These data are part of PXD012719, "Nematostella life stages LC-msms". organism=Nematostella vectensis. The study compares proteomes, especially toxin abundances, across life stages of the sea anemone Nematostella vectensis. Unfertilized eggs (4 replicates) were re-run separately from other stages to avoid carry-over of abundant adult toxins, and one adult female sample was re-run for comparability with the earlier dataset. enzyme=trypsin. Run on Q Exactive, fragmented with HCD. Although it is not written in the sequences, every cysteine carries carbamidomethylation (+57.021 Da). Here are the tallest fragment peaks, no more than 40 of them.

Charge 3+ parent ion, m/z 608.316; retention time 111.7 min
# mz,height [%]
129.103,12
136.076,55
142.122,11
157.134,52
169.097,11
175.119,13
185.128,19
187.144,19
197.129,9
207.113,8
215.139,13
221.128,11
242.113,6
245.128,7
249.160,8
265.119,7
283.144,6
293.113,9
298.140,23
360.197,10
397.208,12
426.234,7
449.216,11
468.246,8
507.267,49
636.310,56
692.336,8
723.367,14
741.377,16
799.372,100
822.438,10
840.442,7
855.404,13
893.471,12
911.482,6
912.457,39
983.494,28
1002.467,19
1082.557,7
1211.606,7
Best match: ALGTTPAEVALYEFNAR (confidence 0.99)
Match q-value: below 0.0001 | Protein match: Alpha-N-acetylglucosaminidase (NEMVEDRAFT_v1g89359, A7RQ06) | Residues: 564-580 | Observed mass: 1821.926 Da | Stretches of unproven order: A1-L2, G3-A7, N15-A16
Explained peaks: y1 (175.12); y3 (360.20); y4 (507.27); y5 (636.31); y6 (799.37); y7 (912.46); y8 (983.49); y9 (1082.56); y10 (1211.61); b2 (185.13); b8 (741.38); b9 (840.44); b10 (911.48); b5-H2O (426.23); b8-H2O (723.37); b9-H2O (822.44); b10-H2O (893.47); a2 (157.13); internal PA (169.10); internal YE-CO (265.12); internal YE (293.11); internal PAE (298.14); internal PAEV (397.21); internal PAEVA (468.25); Y immonium (136.08)